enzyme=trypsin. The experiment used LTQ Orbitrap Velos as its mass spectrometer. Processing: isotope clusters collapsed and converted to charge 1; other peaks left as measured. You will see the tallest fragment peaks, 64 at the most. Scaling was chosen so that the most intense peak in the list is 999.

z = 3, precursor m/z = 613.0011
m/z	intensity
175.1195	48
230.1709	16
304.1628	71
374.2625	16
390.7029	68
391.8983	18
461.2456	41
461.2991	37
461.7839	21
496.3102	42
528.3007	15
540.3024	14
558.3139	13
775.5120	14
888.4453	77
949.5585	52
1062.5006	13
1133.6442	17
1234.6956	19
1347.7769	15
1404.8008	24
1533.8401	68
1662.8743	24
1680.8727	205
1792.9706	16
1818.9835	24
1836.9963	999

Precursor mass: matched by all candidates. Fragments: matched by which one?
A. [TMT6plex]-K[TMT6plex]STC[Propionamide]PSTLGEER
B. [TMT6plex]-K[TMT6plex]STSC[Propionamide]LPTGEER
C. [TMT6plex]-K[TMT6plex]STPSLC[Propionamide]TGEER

Answer: A ([TMT6plex]-K[TMT6plex]STC[Propionamide]PSTLGEER). b and y ions matched: 12 for A, 8 for B and 8 for C.

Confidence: very strong
Identified fragments: y(1) at 175.1195, tag ion at 230.1709, y(2) at 304.1628, b(3) at 775.5120, y(8) at 888.4453, b(4) at 949.5585, y(9) at 1062.5006, b(6) at 1133.6442, b(7) at 1234.6956, b(8) at 1347.7769, b(9) at 1404.8008, b(10) at 1533.8401, b(11) at 1662.8743, precursor at 1836.9963